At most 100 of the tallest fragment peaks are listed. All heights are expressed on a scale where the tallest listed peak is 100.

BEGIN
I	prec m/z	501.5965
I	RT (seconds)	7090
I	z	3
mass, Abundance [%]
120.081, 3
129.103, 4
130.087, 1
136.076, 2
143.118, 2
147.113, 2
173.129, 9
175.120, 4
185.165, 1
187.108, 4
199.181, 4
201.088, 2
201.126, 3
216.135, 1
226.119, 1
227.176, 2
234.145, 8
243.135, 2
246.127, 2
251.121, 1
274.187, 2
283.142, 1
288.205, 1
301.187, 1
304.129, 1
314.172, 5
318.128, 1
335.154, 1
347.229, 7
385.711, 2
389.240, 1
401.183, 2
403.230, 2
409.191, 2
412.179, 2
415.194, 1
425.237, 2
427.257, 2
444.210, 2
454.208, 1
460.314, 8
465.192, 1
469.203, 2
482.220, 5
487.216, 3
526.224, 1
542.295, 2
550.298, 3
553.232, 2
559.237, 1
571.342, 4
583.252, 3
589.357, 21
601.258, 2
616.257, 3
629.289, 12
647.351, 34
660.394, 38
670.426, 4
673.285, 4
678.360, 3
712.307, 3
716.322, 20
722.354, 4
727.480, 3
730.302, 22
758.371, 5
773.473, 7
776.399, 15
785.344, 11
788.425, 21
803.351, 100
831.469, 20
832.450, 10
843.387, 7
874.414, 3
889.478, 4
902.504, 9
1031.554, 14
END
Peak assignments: 147.11 is y1, 234.15 is y2, 347.23 is y3, 460.31 is y4, 589.36 is y5, 660.39 is y6, 773.47 is y7, 1031.55 is y9, 601.26 is b7, 730.30 is b8, 843.39 is b9, 129.10 is y1-H2O, 130.09 is y1-NH3, 216.14 is y2-H2O, 571.34 is y5-H2O, 454.21 is b6-H2O, 583.25 is b7-H2O, 314.17 is int(ELA), 427.26 is int(LAEL), 444.21 is int(GKEE)
Match: GGGDGKEELAELLSK - 99%
Calculated monoisotopic mass: 1501.7624 Da | Error: +3.5 ppm | Backbone bonds with an ion: 9 of 14 | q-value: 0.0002 | Measured neutral mass: 1501.768 Da
Further peaks fit a co-eluting peptide: LLEPFEVR, 2+, precursor 501.79. Ions: 175.12 is y1, 227.18 is b2, 274.19 is y2, 403.23 is y3, 550.30 is y4, 647.35 is y5, 776.40 is y6, 889.48 is y7

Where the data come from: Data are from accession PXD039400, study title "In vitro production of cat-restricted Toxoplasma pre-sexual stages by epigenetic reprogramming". The study's record names Homo sapiens and Toxoplasma gondii RH. Conditions of this sample: strain: RH AP2XII-1 mAID / AP2XI-2 mAID; material: infected human foreskin fibroblast cells; genotype: AP2XII-1 and AP2XI-2 conditional double knockdown (auxin-inducible degron); treatment: indole-3-acetic acid (AP2 depletion); time: 48 h; medium: DMEM with 10% fetal bovine serum. The protein sample was treated with trypsin for digestion. The experiment used Q Exactive HF as its mass spectrometer.